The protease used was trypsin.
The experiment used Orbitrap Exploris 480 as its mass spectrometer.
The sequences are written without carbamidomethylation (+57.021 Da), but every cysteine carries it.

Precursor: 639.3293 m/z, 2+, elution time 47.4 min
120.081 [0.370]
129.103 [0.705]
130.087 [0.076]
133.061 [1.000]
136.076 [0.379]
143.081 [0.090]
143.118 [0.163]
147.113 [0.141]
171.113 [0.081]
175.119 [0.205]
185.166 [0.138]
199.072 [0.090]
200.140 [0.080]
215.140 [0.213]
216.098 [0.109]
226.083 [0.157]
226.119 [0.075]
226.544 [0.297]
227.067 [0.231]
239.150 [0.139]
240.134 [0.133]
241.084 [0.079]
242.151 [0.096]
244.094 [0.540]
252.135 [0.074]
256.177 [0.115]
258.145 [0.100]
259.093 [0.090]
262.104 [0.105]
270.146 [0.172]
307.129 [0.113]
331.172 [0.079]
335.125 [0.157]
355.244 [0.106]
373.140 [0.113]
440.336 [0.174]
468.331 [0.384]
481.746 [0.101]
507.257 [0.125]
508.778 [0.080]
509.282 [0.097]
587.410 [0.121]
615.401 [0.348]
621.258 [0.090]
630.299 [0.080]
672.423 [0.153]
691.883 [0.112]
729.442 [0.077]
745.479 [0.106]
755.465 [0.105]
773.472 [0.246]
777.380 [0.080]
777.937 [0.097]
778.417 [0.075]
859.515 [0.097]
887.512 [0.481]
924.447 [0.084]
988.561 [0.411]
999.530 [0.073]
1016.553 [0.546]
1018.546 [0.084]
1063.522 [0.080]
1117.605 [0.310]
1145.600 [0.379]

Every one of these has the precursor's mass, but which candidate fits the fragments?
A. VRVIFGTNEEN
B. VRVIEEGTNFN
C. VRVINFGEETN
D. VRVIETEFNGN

Answer: A
In terms of matched b and y ions, the counts are 12 for A, 5 for B, 6 for C and 5 for D.

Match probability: 99%
Ions assigned: 120.081: immonium F, 133.061: y1, 216.098: internal-TN, 239.150: b2-NH3, 241.084: internal-EE-H2O, 244.094: y2-H2O, 256.177: b2, 259.093: internal-EE, 262.104: y2, 355.244: b3, 373.140: y3-H2O, 440.336: a4, 468.331: b4, 508.778: b9²⁺, 509.282: b9²⁺ M+1, 615.401: b5, 672.423: b6, 745.479: a7, 755.465: b7-H2O, 773.472: b7, 859.515: a8, 887.512: b8, 988.561: a9, 999.530: b9-NH3, 1016.553: b9, 1117.605: a10, 1145.600: b10